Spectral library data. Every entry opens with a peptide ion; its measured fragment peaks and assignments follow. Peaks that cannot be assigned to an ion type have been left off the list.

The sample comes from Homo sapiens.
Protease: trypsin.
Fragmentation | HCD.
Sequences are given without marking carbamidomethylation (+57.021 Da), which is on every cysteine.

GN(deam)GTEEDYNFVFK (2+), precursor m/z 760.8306
m/z: 1061.489 | I: 100 "y8"
m/z: 147.112 | I: 94 "y1"
m/z: 136.075 | I: 87 "immonium Y"
m/z: 294.180 | I: 81 "y2"
m/z: 129.102 | I: 72 "y1-H2O"
m/z: 120.081 | I: 63 "immonium F"
m/z: 932.450 | I: 58 "y7"
m/z: 130.086 | I: 47 "y1-NH3"
m/z: 1190.528 | I: 45 "y9"
m/z: 817.422 | I: 40 "y6"
m/z: 393.249 | I: 30 "y3"
m/z: 231.096 | I: 28 "internal-TE"
m/z: 173.055 | I: 28 "b2"
m/z: 654.357 | I: 28 "y5"
m/z: 102.055 | I: 26 "immonium E"
m/z: 313.113 | I: 23 "b4-H2O"
m/z: 442.152 | I: 19 "b5-H2O"
m/z: 213.086 | I: 18 "internal-TE-H2O"
m/z: 331.126 | I: 18 "b4"
m/z: 159.077 | I: 16 "internal-GT"
m/z: 230.079 | I: 15 "b3"
m/z: 141.065 | I: 11 "internal-GT-H2O"
m/z: 145.061 | I: 11 "a2"
m/z: 1291.569 | I: 10 "y10"
m/z: 751.824 | I: 10 "precursor-H2O^2"
m/z: 540.314 | I: 9 "y4"
m/z: 203.103 | I: 9 "internal-TE-CO"
Estimated confidence: 0.99